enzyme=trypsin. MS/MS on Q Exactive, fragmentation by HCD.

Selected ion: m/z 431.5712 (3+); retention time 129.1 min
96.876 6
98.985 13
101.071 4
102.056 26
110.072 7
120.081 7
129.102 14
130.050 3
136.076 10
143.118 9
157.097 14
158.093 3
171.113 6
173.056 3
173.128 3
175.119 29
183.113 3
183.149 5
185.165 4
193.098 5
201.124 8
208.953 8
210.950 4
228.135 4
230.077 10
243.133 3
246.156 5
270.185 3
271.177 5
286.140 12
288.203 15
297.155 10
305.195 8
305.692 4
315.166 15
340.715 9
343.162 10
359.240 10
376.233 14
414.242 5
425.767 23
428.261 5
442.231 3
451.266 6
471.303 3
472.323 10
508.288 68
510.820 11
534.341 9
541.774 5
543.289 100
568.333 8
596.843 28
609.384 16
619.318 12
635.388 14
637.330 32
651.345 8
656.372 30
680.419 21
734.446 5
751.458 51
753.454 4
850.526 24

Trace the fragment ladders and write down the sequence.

With m/z 431.5712 and charge 3+, the precursor has a neutral mass of 1291.692 Da.

With water plus a proton (19.018) as the starting point, the y ladder from the C-terminus reads:
y1 175.119: +156.101 = R
y2 288.203: +113.084 = L/I
y3 451.266: +163.063 = Y
y4 508.288: +57.022 = G
y5 637.330: +129.042 = E
The last y ion falls 655.37 short of MH+, which corresponds to unidentified residues

Here is the b series, read from the N-terminus and starting from a proton (1.007):
b? 428.261: +427.254 = unidentified residues
b? 543.289: +115.028 = D
b? 656.372: +113.083 = L/I

What the steps support is [427.254 Da]DLEGYLR; they leave the rest open. L = Leu or Ile.

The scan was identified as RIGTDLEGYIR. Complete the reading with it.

The gap of 427.254 is RIGT, calculated 427.254.
Calculated mass 1291.688 Da; observed 1291.692 Da.

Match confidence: firm
Peak identities:
* 175.119 = y1
* 288.203 = y2
* 451.266 = y3
* 508.288 = y4
* 637.330 = y5
* 428.261 = b4
* 543.289 = b5
* 656.372 = b6
* 158.093 = y1-NH3
* 271.177 = y2-NH3
* 619.318 = y5-H2O
* 102.056 = imm(E)
* 136.076 = imm(Y)